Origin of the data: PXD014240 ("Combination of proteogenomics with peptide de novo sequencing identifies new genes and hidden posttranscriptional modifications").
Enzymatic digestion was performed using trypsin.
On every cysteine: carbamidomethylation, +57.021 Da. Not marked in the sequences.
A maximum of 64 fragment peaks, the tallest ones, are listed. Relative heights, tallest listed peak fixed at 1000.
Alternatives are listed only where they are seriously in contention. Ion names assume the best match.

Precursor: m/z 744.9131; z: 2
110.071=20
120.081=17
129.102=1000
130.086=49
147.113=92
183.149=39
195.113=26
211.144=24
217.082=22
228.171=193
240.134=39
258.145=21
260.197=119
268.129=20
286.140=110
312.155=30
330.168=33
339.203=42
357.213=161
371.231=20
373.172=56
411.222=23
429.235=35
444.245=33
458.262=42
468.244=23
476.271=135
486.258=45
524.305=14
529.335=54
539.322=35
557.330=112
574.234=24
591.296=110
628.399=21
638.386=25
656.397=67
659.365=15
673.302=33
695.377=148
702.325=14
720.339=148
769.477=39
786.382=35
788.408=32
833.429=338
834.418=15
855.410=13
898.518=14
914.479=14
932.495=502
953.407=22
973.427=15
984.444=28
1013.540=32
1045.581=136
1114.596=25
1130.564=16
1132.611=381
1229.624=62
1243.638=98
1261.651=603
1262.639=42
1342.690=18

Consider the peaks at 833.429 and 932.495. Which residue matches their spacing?
The residue mass of valine (V) is 99.068, which matches the gap of 99.066.

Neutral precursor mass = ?
M = (m/z − 1.00728) × 2 = 1487.812 Da.

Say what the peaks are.
147.113,y_1 +K
260.197,y_2 +I
476.271,y_4 +SE
591.296,y_5 +D
720.339,y_6 +E
833.429,y_7 +L
932.495,y_8 +V
1045.581,y_9 +I
1132.611,y_10 +S
1261.651,y_11 +E
695.377,y_12(2+) +K
228.171,b_2 +VK
357.213,b_3 +E
444.245,b_4 +S
557.330,b_5 +I
656.397,b_6 +V
769.477,b_7 +L
898.518,b_8 +E
1013.540,b_9 +D
1229.624,b_11 +SE
1342.690,b_12 +I
129.102,y_1-H2O
130.086,y_1-NH3
371.231,y_3-H2O
458.262,y_4-H2O
702.325,y_6-H2O
914.479,y_8-H2O
1114.596,y_10-H2O
1243.638,y_11-H2O
211.144,b_2-NH3
339.203,b_3-H2O
539.322,b_5-H2O
638.386,b_6-H2O
529.335,a_5
628.399,a_6
217.082,int. ES
240.134,int. KE-H2O
258.145,int. KE
312.155,int. ESI-H2O
330.168,int. ESI
429.235,int. ESIV

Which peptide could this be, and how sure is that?
VKESIVLEDSEIK (very high, 99%)

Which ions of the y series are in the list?
y1, y2, y4, y5, y6, y7, y8, y9, y10, y11 and y12.

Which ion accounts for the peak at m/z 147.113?
The ion observed at m/z 147.113 is y_1. It represents the last residue (K), charge 1+.